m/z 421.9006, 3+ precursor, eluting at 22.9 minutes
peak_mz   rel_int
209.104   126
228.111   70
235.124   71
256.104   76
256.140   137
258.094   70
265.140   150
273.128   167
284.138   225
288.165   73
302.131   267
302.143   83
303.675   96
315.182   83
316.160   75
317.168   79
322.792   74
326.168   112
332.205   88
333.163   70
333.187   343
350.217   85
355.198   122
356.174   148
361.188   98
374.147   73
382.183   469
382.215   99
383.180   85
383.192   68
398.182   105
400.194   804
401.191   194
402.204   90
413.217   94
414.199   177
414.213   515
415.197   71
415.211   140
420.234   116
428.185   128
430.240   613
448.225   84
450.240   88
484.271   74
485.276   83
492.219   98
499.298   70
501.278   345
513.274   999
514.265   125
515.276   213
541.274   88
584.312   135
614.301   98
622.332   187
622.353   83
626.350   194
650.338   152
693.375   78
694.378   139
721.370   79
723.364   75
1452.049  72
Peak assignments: y2 +WK (333.19), y3 +P (430.24), y4 +A (501.28), b3 +IHY (414.21), b4 +V (513.27), b5 +I (626.35), b6++ +H (382.22), y2-NH3 (316.16), y3-NH3 (413.22), int. VIH (350.22), int. HYV (400.19)
Best hit: IHYVIHAPWK
Est. probability: 98%
Mods: none | Calculated monoisotopic mass: 1262.6924 Da | Explained intensity: 40% | Bonds covered: 6 of 9 | Order taken from the database: I1-Y3, W9-K10

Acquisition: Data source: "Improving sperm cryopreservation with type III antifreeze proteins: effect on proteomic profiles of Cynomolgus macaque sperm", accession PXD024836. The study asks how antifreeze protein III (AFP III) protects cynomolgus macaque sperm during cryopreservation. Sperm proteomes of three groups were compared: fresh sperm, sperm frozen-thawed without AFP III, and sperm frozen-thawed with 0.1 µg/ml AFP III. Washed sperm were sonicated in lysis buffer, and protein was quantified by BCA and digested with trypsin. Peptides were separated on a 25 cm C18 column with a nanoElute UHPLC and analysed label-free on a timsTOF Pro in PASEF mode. Cleaved with trypsin. Data acquired on timsTOF Pro.